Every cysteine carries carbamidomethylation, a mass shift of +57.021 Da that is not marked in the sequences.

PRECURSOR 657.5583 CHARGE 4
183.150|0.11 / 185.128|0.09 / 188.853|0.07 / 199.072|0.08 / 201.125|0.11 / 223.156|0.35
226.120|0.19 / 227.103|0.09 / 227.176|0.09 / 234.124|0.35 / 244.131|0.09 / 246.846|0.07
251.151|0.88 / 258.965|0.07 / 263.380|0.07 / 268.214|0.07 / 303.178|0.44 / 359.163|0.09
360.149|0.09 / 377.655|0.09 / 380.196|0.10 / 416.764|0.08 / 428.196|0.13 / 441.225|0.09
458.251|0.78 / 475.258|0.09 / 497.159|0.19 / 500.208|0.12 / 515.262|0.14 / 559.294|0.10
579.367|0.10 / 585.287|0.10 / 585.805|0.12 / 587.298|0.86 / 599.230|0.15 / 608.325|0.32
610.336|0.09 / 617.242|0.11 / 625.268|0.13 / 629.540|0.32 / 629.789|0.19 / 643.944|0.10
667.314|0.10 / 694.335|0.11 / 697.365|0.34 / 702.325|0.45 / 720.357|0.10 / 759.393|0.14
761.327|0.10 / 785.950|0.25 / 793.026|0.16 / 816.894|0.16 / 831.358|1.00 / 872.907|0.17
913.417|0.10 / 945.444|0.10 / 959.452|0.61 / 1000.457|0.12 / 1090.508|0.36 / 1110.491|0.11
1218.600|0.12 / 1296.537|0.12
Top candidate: LHEDDKEQDIADKMKEDEPWR
Probability correct: 0.99
Other possibilities: none
Mods: none
Elemental formula: C111H171N31O41S
Theoretical neutral mass: 2626.1969 Da
Mass error: +2.7 ppm
Source protein: Solute carrier family 12 member 2 (SLC12A2, P55011)
Taxon: Homo sapiens
Precursor neutral mass: 2626.204 Da
Stretches of unproven order: L1-H2, D4-K6, E7-Q8, I10-A11, P19-R21
Marked peaks:
ion	m/z
y6	831.358
b2	251.151
y4	587.298
y3	458.251
y7	959.452
y5	702.325
y8	1090.508
a2	223.156
y13++	816.894
y19+++	793.026
y12++	759.393
y9	1218.600
b9	1110.491
y11-NH3++	694.335
y15++	945.444
b3	380.196
y10++	667.314
y3-NH3	441.225
DK internal	244.131
IA internal	185.128
EP internal	227.103

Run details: The sample originates from Homo sapiens. Sample conditions: material: cultured colon cancer cells; method: Q Exactive LC-MS/MS. The protease here was trypsin. For these spectra the fragmentation method was HCD.